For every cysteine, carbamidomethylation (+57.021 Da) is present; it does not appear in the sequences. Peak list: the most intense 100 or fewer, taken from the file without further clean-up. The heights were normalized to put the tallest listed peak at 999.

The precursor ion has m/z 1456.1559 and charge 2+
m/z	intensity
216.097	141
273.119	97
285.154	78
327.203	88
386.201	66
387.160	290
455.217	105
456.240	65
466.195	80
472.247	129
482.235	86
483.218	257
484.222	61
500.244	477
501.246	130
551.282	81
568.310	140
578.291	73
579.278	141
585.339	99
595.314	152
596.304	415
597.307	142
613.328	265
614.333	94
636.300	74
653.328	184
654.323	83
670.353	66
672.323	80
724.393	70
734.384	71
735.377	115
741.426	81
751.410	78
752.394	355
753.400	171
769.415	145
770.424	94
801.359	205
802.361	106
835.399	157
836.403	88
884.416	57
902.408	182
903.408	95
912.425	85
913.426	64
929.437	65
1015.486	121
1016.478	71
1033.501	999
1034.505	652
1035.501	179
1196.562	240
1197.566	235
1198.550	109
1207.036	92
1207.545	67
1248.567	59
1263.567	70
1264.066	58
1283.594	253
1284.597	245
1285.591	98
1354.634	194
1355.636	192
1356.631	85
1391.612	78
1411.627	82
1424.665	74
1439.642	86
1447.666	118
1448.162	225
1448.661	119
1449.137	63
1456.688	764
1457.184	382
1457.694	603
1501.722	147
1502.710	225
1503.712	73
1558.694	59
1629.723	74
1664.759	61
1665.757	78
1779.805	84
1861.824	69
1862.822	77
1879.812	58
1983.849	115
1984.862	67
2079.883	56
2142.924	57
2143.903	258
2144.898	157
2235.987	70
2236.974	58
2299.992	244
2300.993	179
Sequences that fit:
#1 NTGNLLGVCGM[+15.9949]NYFASYPTKEESETL, probability 0.99
Formula: C125H191N31O45S2; Backbone bonds with an ion: 15 of 25; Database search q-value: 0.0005; Precursor neutral mass: 2910.297 Da; Cleavage: one end was not made by the enzyme; Residues the ladder does not order: N1-T2, G10-N12, P18-T19, K20-L26
Peak labels: b2+ at 216.097, b3+ at 273.119, GNL internal at 285.154, PTK internal at 327.203, TGNL internal at 386.201, b4+ at 387.160, a5+ at 472.247, b5-H2O+ at 482.235, b5-NH3+ at 483.218, b5-NH3+ isotope at 484.222, b5+ at 500.244, b5+ isotope at 501.246, b6-H2O+ at 595.314, b6-NH3+ at 596.304, b6-NH3+ isotope at 597.307, b6+ at 613.328, b6+ isotope at 614.333, b7-NH3+ at 653.328, b7+ at 670.353, PTKEES internal at 672.323, a8+ at 741.426, b8-H2O+ at 751.410, b8-NH3+ at 752.394, b8-NH3+ isotope at 753.400, b8+ at 769.415, b8+ isotope at 770.424, y7+ at 835.399, y7+ isotope at 836.403, b9-NH3+ at 912.425, b9-NH3+ isotope at 913.426, b9+ at 929.437, y9-H2O+ at 1015.486, y9+ at 1033.501, y9+ isotope at 1034.505, y9+ 2nd isotope at 1035.501, y10+ at 1196.562, y10+ isotope at 1197.566, y11+ at 1283.594, y11+ isotope at 1284.597, y11+ 2nd isotope at 1285.591, y12+ at 1354.634, y12+ isotope at 1355.636, y12+ 2nd isotope at 1356.631, p-NH3++ at 1447.666, p-NH3++ isotope at 1448.162, p-NH3++ 2nd isotope at 1448.661, y13+ at 1501.722, y14+ at 1664.759, y14+ isotope at 1665.757, y18+ at 2142.924

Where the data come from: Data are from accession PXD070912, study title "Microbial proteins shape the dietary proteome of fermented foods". Sample details: material: tempeh; extract: SDS lysate, S-Trap tryptic peptides. Proteins were subjected to digestion with trypsin. Mass spectrometer Orbitrap Exploris 480, fragmentation HCD.